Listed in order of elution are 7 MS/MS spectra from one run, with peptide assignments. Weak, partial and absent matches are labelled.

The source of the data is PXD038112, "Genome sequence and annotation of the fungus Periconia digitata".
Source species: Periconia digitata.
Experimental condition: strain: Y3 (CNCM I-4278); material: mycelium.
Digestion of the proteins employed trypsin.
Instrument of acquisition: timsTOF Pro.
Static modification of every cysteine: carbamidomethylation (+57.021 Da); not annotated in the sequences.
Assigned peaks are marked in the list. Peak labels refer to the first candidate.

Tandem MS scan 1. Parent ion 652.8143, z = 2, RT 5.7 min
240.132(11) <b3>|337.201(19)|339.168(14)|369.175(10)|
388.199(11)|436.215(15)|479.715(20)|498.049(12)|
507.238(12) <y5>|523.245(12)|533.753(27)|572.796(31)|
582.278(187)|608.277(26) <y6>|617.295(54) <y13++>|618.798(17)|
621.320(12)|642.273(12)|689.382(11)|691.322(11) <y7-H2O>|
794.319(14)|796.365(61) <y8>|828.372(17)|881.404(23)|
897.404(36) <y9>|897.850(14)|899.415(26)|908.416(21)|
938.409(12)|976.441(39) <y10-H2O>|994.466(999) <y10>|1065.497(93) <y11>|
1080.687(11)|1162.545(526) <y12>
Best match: AAPAPTSTTGDTSK
ID confidence: very high

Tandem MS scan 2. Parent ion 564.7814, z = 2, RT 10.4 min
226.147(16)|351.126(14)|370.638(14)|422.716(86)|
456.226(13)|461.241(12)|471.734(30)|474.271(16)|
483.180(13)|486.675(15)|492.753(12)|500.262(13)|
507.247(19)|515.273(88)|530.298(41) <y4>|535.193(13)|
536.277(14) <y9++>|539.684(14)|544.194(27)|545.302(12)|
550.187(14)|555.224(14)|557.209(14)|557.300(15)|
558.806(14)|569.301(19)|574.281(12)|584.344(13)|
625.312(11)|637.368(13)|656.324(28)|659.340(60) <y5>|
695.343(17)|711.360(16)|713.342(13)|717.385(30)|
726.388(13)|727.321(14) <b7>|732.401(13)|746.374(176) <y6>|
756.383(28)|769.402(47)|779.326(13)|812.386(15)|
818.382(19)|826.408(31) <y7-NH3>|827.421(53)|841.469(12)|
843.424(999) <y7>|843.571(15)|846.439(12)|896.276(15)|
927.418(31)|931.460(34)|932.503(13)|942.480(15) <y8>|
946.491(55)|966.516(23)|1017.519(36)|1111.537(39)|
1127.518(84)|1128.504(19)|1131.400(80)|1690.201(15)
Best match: GEVPSEQQVR
ID confidence: very high

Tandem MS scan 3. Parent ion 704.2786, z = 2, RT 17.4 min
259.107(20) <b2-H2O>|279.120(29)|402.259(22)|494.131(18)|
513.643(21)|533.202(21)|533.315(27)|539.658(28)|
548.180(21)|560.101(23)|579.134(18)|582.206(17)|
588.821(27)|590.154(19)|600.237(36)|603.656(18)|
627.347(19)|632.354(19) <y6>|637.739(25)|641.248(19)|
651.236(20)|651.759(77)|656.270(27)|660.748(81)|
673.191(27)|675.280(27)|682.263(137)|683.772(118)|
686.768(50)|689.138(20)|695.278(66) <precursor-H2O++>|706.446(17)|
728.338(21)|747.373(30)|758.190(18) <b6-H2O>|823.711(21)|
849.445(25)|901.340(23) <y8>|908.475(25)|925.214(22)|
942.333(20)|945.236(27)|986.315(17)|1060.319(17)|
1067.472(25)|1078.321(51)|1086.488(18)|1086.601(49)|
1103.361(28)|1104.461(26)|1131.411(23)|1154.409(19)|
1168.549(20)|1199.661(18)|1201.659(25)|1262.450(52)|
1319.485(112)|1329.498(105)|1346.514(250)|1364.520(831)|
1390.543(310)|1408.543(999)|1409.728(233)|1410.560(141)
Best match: FETETDTEAIAK + an iron(III) ion in place of three protons (+52.911 Da) (site open)
ID confidence: low

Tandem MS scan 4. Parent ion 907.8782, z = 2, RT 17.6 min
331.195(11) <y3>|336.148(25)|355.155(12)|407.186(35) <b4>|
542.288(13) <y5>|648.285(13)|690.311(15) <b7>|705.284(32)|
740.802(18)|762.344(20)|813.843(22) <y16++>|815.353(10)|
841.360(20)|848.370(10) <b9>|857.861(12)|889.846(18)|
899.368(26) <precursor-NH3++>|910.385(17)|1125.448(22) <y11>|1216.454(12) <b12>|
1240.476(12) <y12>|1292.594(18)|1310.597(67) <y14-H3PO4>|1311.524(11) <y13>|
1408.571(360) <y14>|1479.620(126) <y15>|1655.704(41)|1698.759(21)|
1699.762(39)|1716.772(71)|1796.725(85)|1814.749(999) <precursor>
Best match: TSFAPADASSS[+79.9663]NGPNSPK
ID confidence: low
Next best: TSFAPADASS[+79.9663]SNGPNSPK, low; TSFAPADAS[+79.9663]SSNGPNSPK, very low
Too few site-determining ions to place the modification firmly.

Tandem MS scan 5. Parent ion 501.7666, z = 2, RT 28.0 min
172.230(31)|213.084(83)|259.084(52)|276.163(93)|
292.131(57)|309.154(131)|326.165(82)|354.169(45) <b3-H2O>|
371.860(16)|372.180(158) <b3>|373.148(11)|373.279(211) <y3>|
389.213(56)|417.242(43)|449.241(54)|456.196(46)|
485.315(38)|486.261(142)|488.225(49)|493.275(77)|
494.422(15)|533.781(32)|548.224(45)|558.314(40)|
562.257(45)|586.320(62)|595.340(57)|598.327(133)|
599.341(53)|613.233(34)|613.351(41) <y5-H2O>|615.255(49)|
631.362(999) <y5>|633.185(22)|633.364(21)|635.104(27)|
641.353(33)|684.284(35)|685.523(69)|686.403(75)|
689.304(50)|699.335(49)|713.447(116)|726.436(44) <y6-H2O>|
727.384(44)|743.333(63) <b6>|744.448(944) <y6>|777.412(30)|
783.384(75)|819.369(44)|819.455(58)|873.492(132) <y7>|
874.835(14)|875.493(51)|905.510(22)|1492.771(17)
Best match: EELEELIK
ID confidence: very high

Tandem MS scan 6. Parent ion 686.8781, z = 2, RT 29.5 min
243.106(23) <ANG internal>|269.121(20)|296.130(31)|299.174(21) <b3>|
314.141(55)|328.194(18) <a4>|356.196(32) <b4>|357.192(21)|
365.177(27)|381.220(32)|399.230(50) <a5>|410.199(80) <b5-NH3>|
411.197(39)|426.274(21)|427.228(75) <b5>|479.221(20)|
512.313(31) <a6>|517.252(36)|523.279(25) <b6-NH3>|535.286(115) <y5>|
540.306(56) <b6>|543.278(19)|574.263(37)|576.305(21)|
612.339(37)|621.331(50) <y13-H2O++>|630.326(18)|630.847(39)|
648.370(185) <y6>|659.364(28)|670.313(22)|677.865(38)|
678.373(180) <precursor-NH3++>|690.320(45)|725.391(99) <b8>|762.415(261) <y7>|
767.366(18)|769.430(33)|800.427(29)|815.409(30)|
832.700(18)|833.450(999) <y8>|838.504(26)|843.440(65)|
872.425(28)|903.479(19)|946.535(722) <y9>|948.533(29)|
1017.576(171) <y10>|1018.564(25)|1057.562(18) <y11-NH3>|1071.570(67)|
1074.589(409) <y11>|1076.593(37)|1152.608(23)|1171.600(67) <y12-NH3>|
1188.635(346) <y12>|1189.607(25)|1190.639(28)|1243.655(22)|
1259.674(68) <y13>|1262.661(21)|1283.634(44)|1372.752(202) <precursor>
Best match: IANGAIANISMGIK
ID confidence: very high

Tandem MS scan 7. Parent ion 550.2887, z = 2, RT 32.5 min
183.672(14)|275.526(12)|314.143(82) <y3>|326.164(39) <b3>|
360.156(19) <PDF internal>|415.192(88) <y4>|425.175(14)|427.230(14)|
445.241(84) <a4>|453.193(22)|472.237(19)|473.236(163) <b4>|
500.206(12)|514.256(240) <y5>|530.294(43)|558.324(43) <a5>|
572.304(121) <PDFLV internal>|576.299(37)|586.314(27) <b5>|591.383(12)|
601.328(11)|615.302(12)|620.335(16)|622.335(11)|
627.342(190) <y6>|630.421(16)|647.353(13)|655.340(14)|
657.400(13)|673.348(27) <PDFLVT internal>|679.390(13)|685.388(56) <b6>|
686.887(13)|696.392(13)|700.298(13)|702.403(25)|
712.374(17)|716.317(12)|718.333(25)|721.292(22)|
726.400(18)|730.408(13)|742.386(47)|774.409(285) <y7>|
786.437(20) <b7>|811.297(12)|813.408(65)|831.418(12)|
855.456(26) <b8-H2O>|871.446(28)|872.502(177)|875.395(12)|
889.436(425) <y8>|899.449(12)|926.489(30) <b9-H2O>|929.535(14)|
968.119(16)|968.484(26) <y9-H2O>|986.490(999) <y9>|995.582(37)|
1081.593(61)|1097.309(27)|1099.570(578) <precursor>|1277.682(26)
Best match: LPDFLVTSAH
ID confidence: very high